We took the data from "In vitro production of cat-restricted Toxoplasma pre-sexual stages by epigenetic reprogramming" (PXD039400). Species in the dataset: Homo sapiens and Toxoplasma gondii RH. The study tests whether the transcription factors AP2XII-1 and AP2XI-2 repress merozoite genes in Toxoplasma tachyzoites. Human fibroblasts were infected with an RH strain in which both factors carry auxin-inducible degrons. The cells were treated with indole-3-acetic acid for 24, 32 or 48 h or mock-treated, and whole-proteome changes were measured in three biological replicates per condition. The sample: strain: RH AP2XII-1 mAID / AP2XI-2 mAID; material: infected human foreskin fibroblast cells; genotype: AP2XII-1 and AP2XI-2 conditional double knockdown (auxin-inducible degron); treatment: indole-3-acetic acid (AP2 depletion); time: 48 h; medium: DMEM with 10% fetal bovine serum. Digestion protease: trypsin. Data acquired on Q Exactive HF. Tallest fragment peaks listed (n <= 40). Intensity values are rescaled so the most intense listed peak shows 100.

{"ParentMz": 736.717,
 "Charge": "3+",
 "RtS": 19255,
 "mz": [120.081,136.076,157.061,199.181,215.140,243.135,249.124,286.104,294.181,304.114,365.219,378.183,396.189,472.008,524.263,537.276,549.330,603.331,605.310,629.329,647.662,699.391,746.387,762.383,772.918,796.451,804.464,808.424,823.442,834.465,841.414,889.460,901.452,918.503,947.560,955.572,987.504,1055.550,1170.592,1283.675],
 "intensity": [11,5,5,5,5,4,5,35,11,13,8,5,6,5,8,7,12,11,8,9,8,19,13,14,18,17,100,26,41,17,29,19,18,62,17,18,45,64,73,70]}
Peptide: SSELFTFLLDHNPSAALAFK (probable, 90%)
Chemical formula: C103H154N24O30
Theoretical neutral mass: 2207.1263 Da
Intensity explained: 55%
Cleavages seen: 8 of 19
Interpreted peaks: 804.464 y8; 1170.592 y11; 1283.675 y12; 1055.550 y10; 918.503 y9; 286.104 b3-18; 304.114 b3; 294.181 y2; 120.081 immonium F; 365.219 y3; 396.189 int FTF; 378.183 int FTF-18; 157.061 b2-18; 249.124 int FT; 215.140 int EL-28; 243.135 int EL